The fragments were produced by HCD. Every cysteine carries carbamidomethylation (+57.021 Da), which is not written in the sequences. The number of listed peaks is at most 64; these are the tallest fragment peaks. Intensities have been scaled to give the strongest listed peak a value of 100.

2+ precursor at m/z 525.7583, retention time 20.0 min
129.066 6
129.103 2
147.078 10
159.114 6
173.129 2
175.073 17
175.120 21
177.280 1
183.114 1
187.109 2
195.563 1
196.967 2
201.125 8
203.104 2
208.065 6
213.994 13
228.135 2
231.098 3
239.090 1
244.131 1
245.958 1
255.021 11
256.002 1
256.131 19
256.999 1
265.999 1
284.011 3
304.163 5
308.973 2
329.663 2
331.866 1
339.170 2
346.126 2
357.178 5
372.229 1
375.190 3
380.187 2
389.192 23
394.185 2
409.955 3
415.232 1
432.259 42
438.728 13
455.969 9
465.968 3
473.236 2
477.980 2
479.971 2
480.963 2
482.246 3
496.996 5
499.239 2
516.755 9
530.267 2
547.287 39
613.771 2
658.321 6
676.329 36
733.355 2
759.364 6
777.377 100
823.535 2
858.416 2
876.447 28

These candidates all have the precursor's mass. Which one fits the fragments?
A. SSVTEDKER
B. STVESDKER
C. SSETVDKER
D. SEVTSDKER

A, i.e. SSVTEDKER.

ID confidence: 99%
Fragment matches: 147.08: a2; 159.11: internal SV-CO; 173.13: internal VT-CO; 175.07: b2; 175.12: y1; 183.11: internal VT-H2O; 187.11: internal SV; 201.13: internal VT; 203.10: internal TE-CO; 231.10: internal TE; 244.13: internal DK; 256.13: b3-H2O; 304.16: y2; 329.66: y5-H2O^2; 346.13: internal TED; 357.18: b4-H2O; 375.19: b4; 380.19: y6-H2O^2; 389.19: y6^2; 415.23: y3-NH3; 432.26: y3; 438.73: y7^2; 473.24: y8-H2O^2; 482.25: y8^2; 516.76: parent-H2O^2; 547.29: y4; 658.32: y5-H2O; 676.33: y5; 759.36: y6-H2O; 777.38: y6; 876.45: y7